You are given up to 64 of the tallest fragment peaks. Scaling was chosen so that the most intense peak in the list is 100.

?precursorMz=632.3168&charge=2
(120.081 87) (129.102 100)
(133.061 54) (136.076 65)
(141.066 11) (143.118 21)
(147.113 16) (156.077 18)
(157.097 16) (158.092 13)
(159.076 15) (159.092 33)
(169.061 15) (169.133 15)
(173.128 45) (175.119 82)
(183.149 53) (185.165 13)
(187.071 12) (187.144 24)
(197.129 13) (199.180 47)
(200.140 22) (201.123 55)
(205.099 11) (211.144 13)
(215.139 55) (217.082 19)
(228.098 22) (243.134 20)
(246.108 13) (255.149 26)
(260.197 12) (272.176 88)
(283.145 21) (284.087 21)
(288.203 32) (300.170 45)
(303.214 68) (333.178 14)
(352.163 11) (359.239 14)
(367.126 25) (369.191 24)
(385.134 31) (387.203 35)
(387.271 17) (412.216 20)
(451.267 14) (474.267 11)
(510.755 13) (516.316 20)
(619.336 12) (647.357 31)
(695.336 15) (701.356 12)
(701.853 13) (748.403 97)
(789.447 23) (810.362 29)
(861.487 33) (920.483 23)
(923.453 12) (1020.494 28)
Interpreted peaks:
y1-NH3	158.092
a2	159.076
b2-H2O	169.061
y1	175.119
b2	187.071
b3-H2O	284.087
y2	288.203
b4-H2O	385.134
y3	387.271
y4	516.316
y5	647.357
y6	748.403
y7	861.487
Top hit: EGDTLTMEVLR
Match probability: 99%
Mods: none | Mass error: +1.1 ppm | Explained intensity: 22% | Bond coverage: 8 of 10 | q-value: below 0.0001 | From protein: Solute carrier family 22 member 12 (Slc22a12, Q8CFZ5) | Organism: Mus musculus | Measured neutral mass: 1262.619 Da | Residues whose order the peaks leave open: E1-G2, D3-T4

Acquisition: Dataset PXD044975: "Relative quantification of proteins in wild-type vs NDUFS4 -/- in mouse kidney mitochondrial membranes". Organism: Mus musculus. The study examines how loss of complex I subunit NDUFS4, in a mouse model of Leigh syndrome, affects complex I structure, assembly and function. This dataset gives label-free relative quantification of proteins in kidney mitochondrial membranes from wild-type and ndufs4 knockout littermates, with repeated injections of one sample per genotype. Sample conditions: material: kidney mitochondrial membranes; genotype: wild type; health: healthy; time: age 4-5 weeks. The proteins were cleaved with trypsin. Which instrument and fragmentation? Q Exactive HF and HCD.